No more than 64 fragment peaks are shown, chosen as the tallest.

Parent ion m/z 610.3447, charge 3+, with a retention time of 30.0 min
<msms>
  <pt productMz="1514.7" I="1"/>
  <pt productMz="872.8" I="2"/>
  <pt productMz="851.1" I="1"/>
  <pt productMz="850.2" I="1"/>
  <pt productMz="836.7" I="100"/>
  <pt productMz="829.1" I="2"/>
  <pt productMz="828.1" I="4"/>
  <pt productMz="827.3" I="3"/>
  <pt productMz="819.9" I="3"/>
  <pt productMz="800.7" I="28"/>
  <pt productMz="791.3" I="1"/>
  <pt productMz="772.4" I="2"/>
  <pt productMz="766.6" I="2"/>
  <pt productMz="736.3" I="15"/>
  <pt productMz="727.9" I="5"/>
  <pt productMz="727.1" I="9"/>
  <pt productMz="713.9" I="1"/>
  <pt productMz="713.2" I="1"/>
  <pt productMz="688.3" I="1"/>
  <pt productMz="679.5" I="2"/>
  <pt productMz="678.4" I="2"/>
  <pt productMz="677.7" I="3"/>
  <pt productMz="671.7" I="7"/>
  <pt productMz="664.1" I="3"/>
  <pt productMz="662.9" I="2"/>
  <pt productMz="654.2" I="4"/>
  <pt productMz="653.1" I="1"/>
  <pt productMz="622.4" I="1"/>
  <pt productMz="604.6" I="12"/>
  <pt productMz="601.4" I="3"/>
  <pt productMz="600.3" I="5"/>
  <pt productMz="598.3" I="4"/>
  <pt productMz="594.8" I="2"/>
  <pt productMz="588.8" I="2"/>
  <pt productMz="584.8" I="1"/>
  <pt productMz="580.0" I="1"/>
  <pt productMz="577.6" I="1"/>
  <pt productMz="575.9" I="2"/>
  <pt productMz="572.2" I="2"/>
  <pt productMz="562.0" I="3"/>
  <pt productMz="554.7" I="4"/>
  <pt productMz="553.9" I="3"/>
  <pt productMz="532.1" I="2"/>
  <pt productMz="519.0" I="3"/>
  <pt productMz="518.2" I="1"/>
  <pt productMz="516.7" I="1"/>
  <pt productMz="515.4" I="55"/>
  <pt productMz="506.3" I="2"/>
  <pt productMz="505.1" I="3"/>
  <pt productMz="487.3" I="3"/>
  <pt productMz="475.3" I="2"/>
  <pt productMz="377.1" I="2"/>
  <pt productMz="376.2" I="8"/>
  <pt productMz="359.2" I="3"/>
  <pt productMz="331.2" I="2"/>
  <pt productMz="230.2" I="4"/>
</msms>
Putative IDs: no confident match

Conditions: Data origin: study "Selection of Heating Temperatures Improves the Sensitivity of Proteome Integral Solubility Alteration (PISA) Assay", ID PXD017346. The sample was prepared from Homo sapiens. Recorded for this sample: material: cell line lysate. The digesting enzyme was trypsin. Instrument used: Orbitrap Fusion. Fragmentation used: CID. Expect fragment mass errors of up to 0.5 m/z.